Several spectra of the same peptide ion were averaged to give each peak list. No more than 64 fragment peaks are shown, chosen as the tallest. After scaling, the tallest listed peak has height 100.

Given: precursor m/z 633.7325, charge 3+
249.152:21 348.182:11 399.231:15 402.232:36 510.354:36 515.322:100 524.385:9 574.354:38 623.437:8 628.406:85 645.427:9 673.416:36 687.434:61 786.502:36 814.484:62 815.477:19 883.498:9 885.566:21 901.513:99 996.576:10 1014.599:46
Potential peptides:
- YIALLLVVLSWILVQR | secure, 99%
Elemental formula: C94H155N21O20; Monoisotopic mass: 1898.1757 Da; Backbone bonds with an ion: 9 of 15; Order not fixed by the main ion series: Y1-A3, L13-R16
Fragment annotation: 515.322 = y4; 628.406 = y5; 814.484 = y6; 901.513 = y7; 1014.599 = y8; 348.182 = b3; 574.354 = b5; 687.434 = b6; 786.502 = b7; 885.566 = b8; 399.231 = y6-NH3++; 883.498 = y7-H2O; 996.576 = y8-H2O; 815.477 = y6 iso1

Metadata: The sample was obtained from Zea mays. Note that fragmentation was by CID.